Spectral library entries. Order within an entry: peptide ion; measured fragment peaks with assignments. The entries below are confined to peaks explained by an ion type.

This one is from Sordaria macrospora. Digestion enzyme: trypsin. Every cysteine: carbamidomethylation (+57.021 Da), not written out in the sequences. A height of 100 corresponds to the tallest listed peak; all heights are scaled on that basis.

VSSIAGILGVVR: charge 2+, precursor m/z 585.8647
86.097 16.3 = imm L/I
157.134 1.1 = internal IA-CO
159.113 10.4 = a2
169.097 4.1 = b2-H2O
171.113 1.3 = internal GI
173.128 16.0 = internal SI-CO
175.119 9.2 = y1
183.113 1.3 = internal SI-H2O
185.129 2.1 = internal IA
187.108 11.0 = b2
201.124 5.9 = internal SI
242.150 1.6 = internal IAG
254.150 2.9 = internal SIA-H2O
256.129 33.1 = b3-H2O
257.160 1.3 = y2-NH3
270.146 5.6 = internal SSI-H2O
272.161 1.2 = internal SIA
274.139 6.2 = b3
274.188 3.2 = y2
288.155 6.1 = internal SSI
329.182 1.1 = internal SIAG
341.218 5.9 = internal GILG
359.232 3.1 = a4
369.211 4.3 = b4-H2O
373.255 1.6 = y3
387.222 1.4 = b4
430.277 23.3 = y4
526.329 1.7 = y5-NH3
543.363 32.1 = y5
656.446 10.4 = y6
713.467 81.9 = y7
767.472 1.2 = y8-NH3
784.505 100.0 = y8
897.588 14.1 = y9
984.620 19.4 = y10
1071.643 12.6 = y11
Match probability: 0.99

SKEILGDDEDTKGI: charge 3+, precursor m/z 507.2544
132.102 9.7 = y1
145.061 6.3 = internal GD-CO
171.112 12.9 = y2-H2O
173.055 23.5 = internal GD
173.092 8.7 = b3++
189.124 16.1 = y2
216.134 39.6 = b2
217.082 21.3 = internal DT
230.150 39.1 = internal TK
231.061 12.3 = internal DD
243.133 12.2 = internal EI
245.076 28.2 = internal DE
286.139 17.2 = internal LGD
286.176 11.0 = b5++
288.082 19.8 = internal GDD
317.218 46.9 = y3
327.167 29.4 = b3-H2O
345.176 41.4 = b3
356.218 6.6 = internal EIL
360.104 9.6 = internal DDE
371.229 6.9 = internal KEI
399.224 29.0 = internal ILGD
401.168 15.5 = internal LGDD
402.200 10.7 = internal DTKG
413.239 6.3 = internal EILG
418.266 55.7 = y4
430.267 15.0 = a4
440.250 11.0 = b4-H2O
458.261 92.7 = b4
461.152 8.9 = internal DEDT
515.280 20.4 = y5-H2O
533.292 100.0 = y5
543.349 17.4 = a5
571.345 37.8 = b5
628.367 9.2 = b6
644.326 27.7 = y6-H2O
662.335 31.1 = y6
777.361 29.7 = y7
858.421 25.9 = b8
874.377 7.5 = y8-H2O
931.402 17.0 = y9-H2O
949.416 29.1 = y9
Match probability: 0.99

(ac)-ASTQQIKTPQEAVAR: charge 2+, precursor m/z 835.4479
175.119 16.6 = y1
201.086 6.7 = b2
230.114 9.5 = internal TQ
246.155 6.9 = y2
257.125 17.8 = internal QQ
284.123 27.0 = b3-H2O
299.134 3.5 = internal STQ-H2O
302.134 10.1 = b3
317.145 8.0 = internal STQ
358.172 6.4 = internal TQQ
412.184 20.5 = b4-H2O
416.262 9.1 = y4
430.193 19.7 = b4
445.205 12.3 = internal STQQ
558.250 36.9 = b5
612.341 5.0 = y11-NH3++
671.334 20.9 = b6
770.415 100.0 = y7
871.463 78.5 = y8
882.464 6.2 = b8-H2O
999.553 89.7 = y9
1112.644 41.4 = y10
Match probability: 0.99

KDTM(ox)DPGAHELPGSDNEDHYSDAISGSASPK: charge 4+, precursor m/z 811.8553
226.154 2.7 = y2-H2O
244.129 2.7 = b2
244.165 17.9 = y2
331.197 6.6 = y3
357.139 2.2 = internal PGSD
363.177 3.7 = internal PGAH
492.219 12.4 = internal PGAHE
543.240 13.0 = b5-CH4SO
546.288 3.4 = y6
589.227 2.8 = b5-H2O
590.217 4.1 = b5-NH3
605.303 9.5 = internal PGAHEL
607.238 51.0 = b5
633.320 13.4 = y7
746.409 3.3 = y8
817.439 8.9 = y9
832.350 13.0 = b8
932.474 3.4 = y10
969.409 15.1 = b9
1008.422 4.3 = y20-H2O++
1019.496 20.7 = y11
1070.463 5.9 = a10
1081.428 2.6 = b10-NH3
1098.446 38.9 = b10
1182.563 13.1 = y12
1211.539 22.7 = b11
1319.608 7.9 = y13
1434.631 3.8 = y14
1677.729 5.8 = y16
1936.804 10.6 = y19
2033.864 100.0 = y20
2146.950 11.2 = y21
2620.160 6.7 = y26-H2O
Match probability: 0.99

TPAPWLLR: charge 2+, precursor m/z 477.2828
74.061 8.4 = a1
86.097 6.5 = imm L/I
141.102 21.1 = internal PA-CO
159.093 1.0 = imm W
169.097 18.6 = internal PA
171.113 29.4 = a2
175.118 10.4 = y1
181.097 2.7 = b2-H2O
199.107 38.8 = b2
199.180 2.5 = internal LL-CO
227.175 1.2 = internal LL
252.134 9.9 = b3-H2O
256.144 3.1 = internal PW-CO
270.144 22.5 = b3
284.140 7.1 = internal PW
288.203 2.9 = y2
342.713 50.7 = y5++
378.231 4.4 = y6++
384.263 1.1 = y3-NH3
397.222 3.9 = internal PWL
401.286 11.9 = y3
426.756 5.4 = y7++
587.368 18.6 = y4
667.390 2.1 = y5-NH3
684.418 100.0 = y5
738.426 1.1 = y6-NH3
755.454 31.1 = y6
852.509 7.1 = y7
Match probability: 0.99

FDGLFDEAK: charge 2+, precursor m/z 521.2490
84.045 7.1 = imm E-H2O
84.081 6.2 = imm K-NH3
86.097 35.2 = imm L/I
88.040 2.4 = imm D
102.056 4.0 = imm E
120.081 100.0 = imm F
129.102 11.2 = y1-H2O
130.086 4.7 = y1-NH3
147.113 11.3 = y1
200.140 3.0 = y2-H2O
201.124 3.3 = y2-NH3
218.150 12.4 = y2
235.107 25.0 = a2
263.102 22.9 = b2
286.139 2.5 = internal DGL
316.114 2.0 = internal DEA
320.124 14.7 = b3
329.181 7.1 = y3-H2O
347.192 5.6 = y3
392.143 4.9 = internal FDE
462.220 8.7 = y4
609.287 26.4 = y5
722.374 2.4 = y6
779.392 30.6 = y7
894.419 16.7 = y8
Match probability: 0.99